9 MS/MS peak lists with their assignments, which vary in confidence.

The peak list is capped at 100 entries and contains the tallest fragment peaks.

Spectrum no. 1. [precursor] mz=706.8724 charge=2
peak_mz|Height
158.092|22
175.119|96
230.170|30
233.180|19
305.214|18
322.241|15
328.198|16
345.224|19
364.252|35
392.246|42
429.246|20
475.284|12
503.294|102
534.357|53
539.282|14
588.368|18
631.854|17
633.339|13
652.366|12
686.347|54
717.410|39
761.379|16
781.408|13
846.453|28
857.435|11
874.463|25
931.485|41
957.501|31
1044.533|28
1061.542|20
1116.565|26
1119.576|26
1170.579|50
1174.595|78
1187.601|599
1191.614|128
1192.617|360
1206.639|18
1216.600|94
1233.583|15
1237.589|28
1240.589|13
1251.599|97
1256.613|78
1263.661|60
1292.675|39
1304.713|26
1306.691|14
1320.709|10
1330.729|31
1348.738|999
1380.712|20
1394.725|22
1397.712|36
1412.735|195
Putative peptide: [TMTpro]-SM[Oxidation]IEEGTGLR
Certainty: good, 90%
Mass error: +0.1 ppm
Matched peaks: p 1412.735; y5 503.294; y1 175.119; b1 392.246; b4-64 717.410; a1 364.252; y9-64 957.501; b5-64 846.453; y8 874.463; y1-17 158.092; b8-64 1061.542; y4-17 429.246; y3 345.224; cleaved tag 305.214; b3-64 588.368; y3-17 328.198; y7 761.379; b2 539.282; b4 781.408; b2-64 475.284; b3 652.366; y8-17 857.435

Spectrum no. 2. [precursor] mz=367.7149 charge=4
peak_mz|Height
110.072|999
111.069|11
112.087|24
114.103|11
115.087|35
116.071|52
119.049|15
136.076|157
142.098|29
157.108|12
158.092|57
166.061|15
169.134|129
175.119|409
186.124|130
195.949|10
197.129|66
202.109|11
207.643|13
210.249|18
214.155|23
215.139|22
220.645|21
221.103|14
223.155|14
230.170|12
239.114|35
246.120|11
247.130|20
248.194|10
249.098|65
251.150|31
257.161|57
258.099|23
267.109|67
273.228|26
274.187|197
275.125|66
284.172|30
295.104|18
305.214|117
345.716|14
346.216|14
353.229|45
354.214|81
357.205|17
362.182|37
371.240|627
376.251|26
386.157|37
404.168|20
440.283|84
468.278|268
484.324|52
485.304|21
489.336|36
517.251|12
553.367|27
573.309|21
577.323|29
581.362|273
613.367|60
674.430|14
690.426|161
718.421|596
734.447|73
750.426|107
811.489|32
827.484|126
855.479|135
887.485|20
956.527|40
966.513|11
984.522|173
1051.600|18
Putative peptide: [TMTpro]-YLHHELPVR
Certainty: firm, 99%
Mass error: -0.9 ppm
Matched peaks: immonium H 110.072; y3 371.240; b3 718.421; y1 175.119; b2 581.362; b1 468.278; y2 274.187; b5 984.522; a3 690.426; immonium Y 136.076; b4 855.479; y3^2 186.124; int(PV-28) 169.134; a4 827.484; cleaved tag 305.214; y6 750.426; a1 440.283; y3-17 354.214; int(HE) 267.109; int(HH) 275.125; int(PV) 197.129; int(HE-18) 249.098; y5 613.367; y1-17 158.092; y2-17 257.161; y4 484.324; y3-18 353.229; a5 956.527; int(HHE-18) 386.157; int(HE-28) 239.114; int(LH) 251.150; a2 553.367; immonium R-17 112.087; int(HH-28) 247.130; int(HHE) 404.168; y7 887.485; int(LH-28) 223.155; y1-18 157.108; int(LHHE) 517.251; b5-18 966.513

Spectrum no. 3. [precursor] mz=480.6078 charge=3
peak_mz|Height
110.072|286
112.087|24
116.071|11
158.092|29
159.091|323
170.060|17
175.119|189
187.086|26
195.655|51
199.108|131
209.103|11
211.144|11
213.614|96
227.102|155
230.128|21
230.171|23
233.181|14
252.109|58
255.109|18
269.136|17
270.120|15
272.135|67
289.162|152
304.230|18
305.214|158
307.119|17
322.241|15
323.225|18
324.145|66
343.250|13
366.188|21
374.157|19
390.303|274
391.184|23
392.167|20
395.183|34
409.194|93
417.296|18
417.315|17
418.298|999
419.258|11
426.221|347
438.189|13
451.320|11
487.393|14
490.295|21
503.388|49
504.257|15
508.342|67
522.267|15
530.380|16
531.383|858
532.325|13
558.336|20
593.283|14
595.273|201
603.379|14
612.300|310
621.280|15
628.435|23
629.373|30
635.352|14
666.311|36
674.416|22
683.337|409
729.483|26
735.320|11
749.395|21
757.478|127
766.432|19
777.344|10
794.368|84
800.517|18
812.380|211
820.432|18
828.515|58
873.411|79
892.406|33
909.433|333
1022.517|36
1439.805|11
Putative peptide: [TMTpro]-ILPEAWHNR
Certainty: firm, 99%
Mass error: +0.7 ppm
Matched peaks: b1 418.298; b2 531.383; y5 683.337; y3 426.221; y7 909.433; immonium W 159.091; y4 612.300; immonium H 110.072; a1 390.303; y6 812.380; y4-17 595.273; y1 175.119; cleaved tag 305.214; int(PE) 227.102; y2 289.162; int(PE-28) 199.108; b4 757.478; y3^2 213.614; y3-17 409.194; y6-18 794.368; y2-17 272.135; int(WH) 324.145; b5 828.515; int(HN) 252.109; a2 503.388; y5-17 666.311; y8 1022.517; int(AWH) 395.183; y7-17 892.406; y1-17 158.092; a4 729.483; immonium R-17 112.087; b3 628.435; a5 800.517; int(PEAWH) 621.280; int(WHN) 438.189; int(PEAWHN) 735.320; p 1439.805; int(LP) 211.144

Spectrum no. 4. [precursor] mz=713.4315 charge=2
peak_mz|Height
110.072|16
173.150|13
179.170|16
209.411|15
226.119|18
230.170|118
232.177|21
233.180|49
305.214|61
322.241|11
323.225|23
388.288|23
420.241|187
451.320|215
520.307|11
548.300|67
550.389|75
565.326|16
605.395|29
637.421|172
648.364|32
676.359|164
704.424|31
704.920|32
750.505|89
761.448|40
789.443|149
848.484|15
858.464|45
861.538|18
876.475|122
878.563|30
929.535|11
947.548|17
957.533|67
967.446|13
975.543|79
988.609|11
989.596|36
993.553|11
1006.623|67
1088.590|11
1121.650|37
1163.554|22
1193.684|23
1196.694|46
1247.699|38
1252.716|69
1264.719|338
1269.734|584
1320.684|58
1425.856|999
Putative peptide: [TMTpro]-DQQLSVK[TMTpro]
Certainty: firm, 99%
Mass error: +0.0 ppm
Matched peaks: p 1425.856; y1 451.320; b1 420.241; y3 637.421; b3 676.359; b4 789.443; b5 876.475; y4 750.505; b6 975.543; y2 550.389; y6 1006.623; b2 548.300; b6-18 957.533; cleaved tag 305.214; b5-18 858.464; a4 761.448; y6-17 989.596; a3 648.364; p-17^2 704.920; p-18^2 704.424; y5 878.563; y5-17 861.538; a6 947.548; a5 848.484; a2 520.307; y6-18 988.609

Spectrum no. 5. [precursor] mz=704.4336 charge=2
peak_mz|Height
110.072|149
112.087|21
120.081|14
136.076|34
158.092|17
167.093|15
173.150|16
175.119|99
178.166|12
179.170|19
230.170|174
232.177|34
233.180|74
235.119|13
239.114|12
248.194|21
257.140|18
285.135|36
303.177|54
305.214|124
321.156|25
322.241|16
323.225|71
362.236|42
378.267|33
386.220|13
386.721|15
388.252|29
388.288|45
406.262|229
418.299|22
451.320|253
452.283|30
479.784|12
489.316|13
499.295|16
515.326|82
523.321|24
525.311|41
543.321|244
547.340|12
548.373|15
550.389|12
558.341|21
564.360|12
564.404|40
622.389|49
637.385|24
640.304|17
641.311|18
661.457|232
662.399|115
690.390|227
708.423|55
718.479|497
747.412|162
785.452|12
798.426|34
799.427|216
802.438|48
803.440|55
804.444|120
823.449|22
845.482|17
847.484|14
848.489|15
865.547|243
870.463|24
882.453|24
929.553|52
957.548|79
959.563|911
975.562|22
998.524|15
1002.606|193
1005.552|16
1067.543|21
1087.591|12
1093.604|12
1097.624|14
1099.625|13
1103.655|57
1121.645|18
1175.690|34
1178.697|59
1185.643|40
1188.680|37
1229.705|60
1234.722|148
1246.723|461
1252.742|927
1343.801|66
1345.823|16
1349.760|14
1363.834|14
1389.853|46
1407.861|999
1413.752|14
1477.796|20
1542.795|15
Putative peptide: [TMTpro]-THFGPLK[TMTpro]
Certainty: firm, 99%
Mass error: -0.3 ppm
Matched peaks: p 1407.861; y4 718.479; y1 451.320; b2 543.321; y5 865.547; y3 661.457; b1 406.262; b3 690.390; y6 1002.606; b4 747.412; immonium H 110.072; cleaved tag 305.214; a3 662.399; a2 515.326; b6 957.548; a6 929.553; b2-18 525.311; y2 564.404; a1 378.267; immonium F 120.081

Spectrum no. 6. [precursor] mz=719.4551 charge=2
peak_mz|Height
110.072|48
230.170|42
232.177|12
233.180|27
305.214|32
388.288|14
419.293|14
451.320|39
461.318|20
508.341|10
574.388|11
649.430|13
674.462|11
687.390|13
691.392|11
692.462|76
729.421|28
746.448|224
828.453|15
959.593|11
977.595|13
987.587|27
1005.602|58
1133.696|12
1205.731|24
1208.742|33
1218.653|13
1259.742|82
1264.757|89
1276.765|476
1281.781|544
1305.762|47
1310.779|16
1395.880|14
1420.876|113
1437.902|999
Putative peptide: [TMTpro]-RIGDLQK[TMTpro]
Certainty: good, 90%
Mass error: -0.3 ppm
Matched peaks: p 1437.902; b4 746.448; y3 692.462; y1 451.320; cleaved tag 305.214; b4-17 729.421; b6 987.587; b1 461.318; y6 977.595; y6-18 959.593

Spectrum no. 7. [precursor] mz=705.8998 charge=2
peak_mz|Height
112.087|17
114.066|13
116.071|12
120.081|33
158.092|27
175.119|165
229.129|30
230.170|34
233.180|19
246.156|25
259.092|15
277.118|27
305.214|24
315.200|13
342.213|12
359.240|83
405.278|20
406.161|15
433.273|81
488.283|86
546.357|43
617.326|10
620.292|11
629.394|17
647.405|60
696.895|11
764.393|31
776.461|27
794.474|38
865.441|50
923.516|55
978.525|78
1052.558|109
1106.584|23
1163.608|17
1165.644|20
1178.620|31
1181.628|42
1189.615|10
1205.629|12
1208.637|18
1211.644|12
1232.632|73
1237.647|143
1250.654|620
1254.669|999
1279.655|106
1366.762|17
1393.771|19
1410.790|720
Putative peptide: [TMTpro]-QLTFEEIAR
Certainty: firm, 99%
Mass error: +0.8 ppm
Matched peaks: p 1410.790; y1 175.119; b6 1052.558; y4 488.283; y3 359.240; b1 433.273; y8 978.525; b3 647.405; b5 923.516; y7 865.441; b2 546.357; b4 794.474; immonium F 120.081; y6 764.393; y2-17 229.129; b4-18 776.461; y1-17 158.092; y2 246.156; cleaved tag 305.214; b7 1165.644; a1 405.278; immonium R-17 112.087; b3-18 629.394; int(FEE) 406.161; y3-17 342.213; p-18^2 696.895; y5 617.326

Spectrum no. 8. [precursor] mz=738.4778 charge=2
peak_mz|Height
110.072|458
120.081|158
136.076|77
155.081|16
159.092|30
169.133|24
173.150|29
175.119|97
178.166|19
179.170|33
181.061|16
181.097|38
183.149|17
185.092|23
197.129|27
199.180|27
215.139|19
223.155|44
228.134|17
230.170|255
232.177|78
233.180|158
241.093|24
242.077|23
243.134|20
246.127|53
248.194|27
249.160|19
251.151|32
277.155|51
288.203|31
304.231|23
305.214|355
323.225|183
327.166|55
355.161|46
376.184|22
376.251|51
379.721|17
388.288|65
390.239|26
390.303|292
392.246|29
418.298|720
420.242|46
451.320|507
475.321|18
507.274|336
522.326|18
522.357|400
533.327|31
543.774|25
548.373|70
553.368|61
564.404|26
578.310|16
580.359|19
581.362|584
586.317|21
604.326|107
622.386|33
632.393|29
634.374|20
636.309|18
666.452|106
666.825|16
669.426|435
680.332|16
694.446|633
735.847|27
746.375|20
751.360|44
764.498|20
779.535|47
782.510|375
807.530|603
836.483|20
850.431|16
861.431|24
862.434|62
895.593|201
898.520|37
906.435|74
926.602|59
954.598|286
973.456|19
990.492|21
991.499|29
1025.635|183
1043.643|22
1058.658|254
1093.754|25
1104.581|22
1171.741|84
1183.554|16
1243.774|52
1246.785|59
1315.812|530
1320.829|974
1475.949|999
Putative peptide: [TMTpro]-LYLIFAK[TMTpro]
Certainty: tentative, 50%
Could also be: [TMTpro]-LYLLFAK[TMTpro] [tentative, 50%]
The I/L forms fit the peaks equally well.
Matched peaks, taking the likeliest candidate: p 1475.949; b1 418.298; b3 694.446; b4 807.530; b2 581.362; y1 451.320; y3 669.426; y2 522.357; y4 782.510; cleaved tag 305.214; a1 390.303; b5 954.598; y6 1058.658; y5 895.593; b6 1025.635; immonium F 120.081; a3 666.452; immonium Y 136.076; a2 553.368; a5 926.602; int(YL) 277.155; a4 779.535; int(YLI) 390.239; y4-18 764.498; int(YL-28) 249.160

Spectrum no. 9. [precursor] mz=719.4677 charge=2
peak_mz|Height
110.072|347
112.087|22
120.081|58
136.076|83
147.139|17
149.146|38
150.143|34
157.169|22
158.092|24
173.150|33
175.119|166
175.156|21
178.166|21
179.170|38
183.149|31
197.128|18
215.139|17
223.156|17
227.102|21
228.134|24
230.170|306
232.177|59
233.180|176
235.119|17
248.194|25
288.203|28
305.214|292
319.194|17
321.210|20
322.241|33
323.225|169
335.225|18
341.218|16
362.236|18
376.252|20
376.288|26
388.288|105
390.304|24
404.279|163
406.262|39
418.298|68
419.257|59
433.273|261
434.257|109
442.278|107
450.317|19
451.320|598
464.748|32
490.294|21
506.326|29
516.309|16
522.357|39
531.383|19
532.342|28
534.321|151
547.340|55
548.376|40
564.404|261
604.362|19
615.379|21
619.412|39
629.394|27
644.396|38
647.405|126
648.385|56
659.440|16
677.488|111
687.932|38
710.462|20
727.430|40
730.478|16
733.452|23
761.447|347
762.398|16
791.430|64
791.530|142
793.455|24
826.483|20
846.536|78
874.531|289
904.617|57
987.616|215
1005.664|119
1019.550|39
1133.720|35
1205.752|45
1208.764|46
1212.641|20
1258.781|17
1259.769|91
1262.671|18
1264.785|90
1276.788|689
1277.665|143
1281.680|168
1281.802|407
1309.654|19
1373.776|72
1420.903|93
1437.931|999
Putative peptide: [TMTpro]-QTLNIIK[TMTpro]
Certainty: firm, 99%
Mass error: -0.2 ppm
Matched peaks: p 1437.931; y1 451.320; b4 761.447; cleaved tag 305.214; b5 874.531; y2 564.404; b1 433.273; b6 987.616; b2 534.321; y4 791.530; b3 647.405; y6 1005.664; y3 677.488; a5 846.536; y5 904.617; a3 619.412; a2 506.326; b3-18 629.394; a4 733.452; p-18^2 710.462; b2-18 516.309; int(LNI) 341.218

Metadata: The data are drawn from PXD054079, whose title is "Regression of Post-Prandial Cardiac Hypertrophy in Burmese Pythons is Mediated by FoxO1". Sample source (organism): Python bivittatus. The study asks how post-prandial cardiac hypertrophy in Burmese pythons regresses during fasting after a meal. Python ventricular tissue from several feeding timepoints (2 pythons per timepoint, 2 preparations per ventricle) was profiled by TMT-based proteomics alongside transcriptomics, and FoxO1 function was tested in cultured cardiomyocytes treated with post-fed python plasma. Proteolysis was carried out with trypsin. The mass spectrometer used for acquisition was Q Exactive HF-X. Fragments with a clear isotope pattern were recalculated as singly charged ions.